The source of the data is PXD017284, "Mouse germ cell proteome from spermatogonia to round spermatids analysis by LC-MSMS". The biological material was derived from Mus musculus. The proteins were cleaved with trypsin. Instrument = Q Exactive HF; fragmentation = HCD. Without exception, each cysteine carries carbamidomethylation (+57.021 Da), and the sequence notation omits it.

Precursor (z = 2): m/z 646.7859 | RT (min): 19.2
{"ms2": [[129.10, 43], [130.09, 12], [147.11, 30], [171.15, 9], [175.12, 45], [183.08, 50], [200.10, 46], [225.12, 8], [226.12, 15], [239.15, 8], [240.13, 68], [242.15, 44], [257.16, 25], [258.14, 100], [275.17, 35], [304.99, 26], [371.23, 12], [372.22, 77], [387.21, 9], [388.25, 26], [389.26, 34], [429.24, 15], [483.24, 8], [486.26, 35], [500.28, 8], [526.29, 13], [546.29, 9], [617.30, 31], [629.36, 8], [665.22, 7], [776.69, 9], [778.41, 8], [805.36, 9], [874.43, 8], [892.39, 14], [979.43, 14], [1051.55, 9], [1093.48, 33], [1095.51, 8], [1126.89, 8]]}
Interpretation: AQNSSGMMGGPQK, near certain, 99%
Modified residues: none
Formula: C50H85N17O19S2
Mass error: -5.9 ppm
Backbone bonds with an ion: 10 of 12
Observed mass: 1291.557 Da
Residues whose order the peaks leave open: A1-Q2, G6-M7
Fragment matches:
y1-H2O 129.10
y1-NH3 130.09
y1 147.11
b2-NH3 183.08
b2 200.10
int(PQ) 226.12
y2-H2O 257.16
y2-NH3 258.14
y2 275.17
y3 372.22
y4 429.24
y5 486.26
y6 617.30
y8 805.36
y9 892.39
y10 979.43
y11 1093.48